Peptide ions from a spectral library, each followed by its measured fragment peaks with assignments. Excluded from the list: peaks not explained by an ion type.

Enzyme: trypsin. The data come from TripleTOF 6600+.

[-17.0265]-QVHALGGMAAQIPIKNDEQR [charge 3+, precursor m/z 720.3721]
242.185 51 internal IK
348.169 230 b_3
419.200 363 b_4
432.220 77 y_3
460.224 112 b_10++
500.266 281 y_8++
504.295 102 a_5
532.282 204 b_5
646.327 77 b_7
777.365 204 b_8
785.906 153 y_14++
848.412 259 b_9
999.522 934 y_8
1047.510 255 b_11
1160.568 51 b_12
1627.826 465 y_15
1740.906 280 y_16
1811.951 128 y_17
2159.106 999 parent
Confidence: 99%